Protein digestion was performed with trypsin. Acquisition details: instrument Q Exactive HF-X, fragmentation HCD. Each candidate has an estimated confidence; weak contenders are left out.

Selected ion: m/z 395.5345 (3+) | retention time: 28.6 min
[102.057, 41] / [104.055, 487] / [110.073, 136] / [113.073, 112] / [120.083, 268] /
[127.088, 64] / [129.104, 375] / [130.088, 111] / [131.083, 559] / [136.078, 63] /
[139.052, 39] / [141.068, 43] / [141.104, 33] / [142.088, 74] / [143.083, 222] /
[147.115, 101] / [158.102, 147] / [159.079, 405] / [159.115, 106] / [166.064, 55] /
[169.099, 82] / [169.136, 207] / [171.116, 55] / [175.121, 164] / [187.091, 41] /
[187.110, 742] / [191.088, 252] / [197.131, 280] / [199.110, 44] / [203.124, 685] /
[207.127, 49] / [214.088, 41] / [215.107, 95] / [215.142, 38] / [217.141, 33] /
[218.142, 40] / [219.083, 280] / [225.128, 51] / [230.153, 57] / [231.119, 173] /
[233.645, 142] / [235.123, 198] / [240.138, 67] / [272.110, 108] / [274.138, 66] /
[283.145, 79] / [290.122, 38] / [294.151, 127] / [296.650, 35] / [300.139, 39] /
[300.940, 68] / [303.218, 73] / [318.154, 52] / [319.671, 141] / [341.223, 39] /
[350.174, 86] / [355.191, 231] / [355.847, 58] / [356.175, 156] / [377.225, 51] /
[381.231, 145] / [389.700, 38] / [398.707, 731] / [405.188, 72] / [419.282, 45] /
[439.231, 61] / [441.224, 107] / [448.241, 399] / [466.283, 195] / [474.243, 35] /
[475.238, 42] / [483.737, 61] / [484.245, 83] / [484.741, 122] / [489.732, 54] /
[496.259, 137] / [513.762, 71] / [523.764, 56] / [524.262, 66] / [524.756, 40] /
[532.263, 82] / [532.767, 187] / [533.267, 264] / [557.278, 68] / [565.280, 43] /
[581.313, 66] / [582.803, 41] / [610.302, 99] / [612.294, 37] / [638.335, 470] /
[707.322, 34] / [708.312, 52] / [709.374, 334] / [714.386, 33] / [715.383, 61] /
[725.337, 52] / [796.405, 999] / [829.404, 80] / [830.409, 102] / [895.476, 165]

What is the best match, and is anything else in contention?
ASMVSAGDYKR 0.99

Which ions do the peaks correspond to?
104.055 [imm M]; 131.083 [a2]; 136.078 [imm Y]; 141.068 [b2-H2O]; 159.079 [b2]; 159.115 [int(VS-CO)]; 169.099 [int(VS-H2O)]; 175.121 [y1]; 187.110 [int(VS)]; 191.088 [int(SM-CO)]; 203.124 [int(MV-CO)]; 219.083 [int(SM)]; 231.119 [int(MV)]; 233.645 [y3(2+)]; 272.110 [b3-H2O]; 290.122 [b3]; 300.139 [int(SMV-H2O)]; 303.218 [y2]; 318.154 [int(SMV)]; 319.671 [y5(2+)]; 355.191 [y6(2+)]; 389.700 [y7-H2O(2+)]; 398.707 [y7(2+)]; 405.188 [int(SMVS)]; 448.241 [y8(2+)]; 466.283 [y3]; 513.762 [y9(2+)]; 557.278 [y10(2+)]; 581.313 [y4]; 638.335 [y5]; 709.374 [y6]; 796.405 [y7]; 895.476 [y8]